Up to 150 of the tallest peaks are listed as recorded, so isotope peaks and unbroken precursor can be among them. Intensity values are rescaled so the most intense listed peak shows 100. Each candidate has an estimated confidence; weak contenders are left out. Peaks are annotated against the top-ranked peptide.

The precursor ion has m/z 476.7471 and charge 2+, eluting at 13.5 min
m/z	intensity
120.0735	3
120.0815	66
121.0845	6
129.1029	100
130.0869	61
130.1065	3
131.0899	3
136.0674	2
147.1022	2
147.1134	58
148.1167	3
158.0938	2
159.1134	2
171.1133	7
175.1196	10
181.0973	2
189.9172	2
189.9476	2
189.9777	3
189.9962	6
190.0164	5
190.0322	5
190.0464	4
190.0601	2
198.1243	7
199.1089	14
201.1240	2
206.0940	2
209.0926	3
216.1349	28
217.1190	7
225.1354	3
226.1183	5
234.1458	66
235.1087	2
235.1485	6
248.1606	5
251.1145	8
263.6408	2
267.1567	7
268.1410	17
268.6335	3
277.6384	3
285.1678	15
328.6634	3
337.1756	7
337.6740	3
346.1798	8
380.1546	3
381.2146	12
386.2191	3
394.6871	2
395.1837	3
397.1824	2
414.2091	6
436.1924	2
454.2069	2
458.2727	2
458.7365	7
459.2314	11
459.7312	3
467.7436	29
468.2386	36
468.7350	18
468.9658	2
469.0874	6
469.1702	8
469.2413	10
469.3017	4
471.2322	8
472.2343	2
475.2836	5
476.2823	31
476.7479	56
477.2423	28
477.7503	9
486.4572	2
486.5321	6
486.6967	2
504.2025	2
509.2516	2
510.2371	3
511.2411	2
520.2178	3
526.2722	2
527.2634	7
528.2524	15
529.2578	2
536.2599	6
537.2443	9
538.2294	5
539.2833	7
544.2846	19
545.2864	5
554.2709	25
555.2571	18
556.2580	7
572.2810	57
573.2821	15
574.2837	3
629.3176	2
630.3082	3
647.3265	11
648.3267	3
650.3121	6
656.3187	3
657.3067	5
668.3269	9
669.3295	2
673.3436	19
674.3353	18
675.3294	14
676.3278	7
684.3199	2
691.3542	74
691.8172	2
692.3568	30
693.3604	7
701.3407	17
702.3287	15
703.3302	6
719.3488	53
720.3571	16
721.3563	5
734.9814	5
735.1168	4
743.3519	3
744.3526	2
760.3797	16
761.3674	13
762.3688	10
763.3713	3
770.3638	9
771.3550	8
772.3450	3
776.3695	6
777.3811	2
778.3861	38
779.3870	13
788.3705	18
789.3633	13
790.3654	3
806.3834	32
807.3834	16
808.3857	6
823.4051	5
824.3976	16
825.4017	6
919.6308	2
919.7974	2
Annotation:
- y1+, 147.1134
- y2+, 234.1458
- y3+, 381.2146
- y5+, 539.2833
- y6+, 668.3269
- b2+, 285.1678
- b3+, 414.2091
- b4+, 471.2322
- b5+, 572.2810
- b6+, 719.3488
- b7+, 806.3834
- y1-H2O+, 129.1029
- y1-NH3+, 130.0869
- y2-H2O+, 216.1349
- y2-NH3+, 217.1190
- y6-H2O+, 650.3121
- b2-H2O+, 267.1567
- b2-NH3+, 268.1410
- b3-NH3+, 397.1824
- b4-NH3+, 454.2069
- b5-H2O+, 554.2709
- b5-NH3+, 555.2571
- b5-H2O++, 277.6384
- b6-H2O+, 701.3407
- b6-NH3+, 702.3287
- b7-H2O+, 788.3705
- b7-H2O++, 394.6871
- b7-NH3++, 395.1837
- a3+, 386.2191
- a5+, 544.2846
- a6+, 691.3542
- a7+, 778.3861
- precursor-H2O++, 467.7436
- precursor-NH3++, 468.2386
- precursor++, 476.7479
- internal FS, 235.1087
- immonium F, 120.0815
- immonium F 13C, 121.0845
- y1-H2O+ 13C, 130.1065
- y1-NH3+ 13C, 131.0899
- y1+ 13C, 148.1167
- y2+ 13C, 235.1485
- b4+ 13C, 472.2343
- a5+ 13C, 545.2864
- b5-NH3+ 13C, 556.2580
- b5+ 13C, 573.2821
- b5+ 13C2, 574.2837
- y6+ 13C, 669.3295
- a6+ 13C, 692.3568
- a6+ 13C2, 693.3604
- b6-NH3+ 13C, 703.3302
- b6+ 13C, 720.3571
- b6+ 13C2, 721.3563
- a7+ 13C, 779.3870
- b7+ 13C, 807.3834
- b7+ 13C2, 808.3857
Best match: QREGTFSK (99%)
Chemical formula: C40H65N13O14
Share of listed intensity explained: 66%
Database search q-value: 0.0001
From protein: Telomere-associated protein RIF1 (RIF1, Q5UIP0)
Precursor neutral mass: 951.480 Da

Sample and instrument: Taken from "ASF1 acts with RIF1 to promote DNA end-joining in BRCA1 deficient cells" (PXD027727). Sample: Homo sapiens. Digestion enzyme: trypsin. Note that the data were acquired on Q Exactive HF with HCD fragmentation.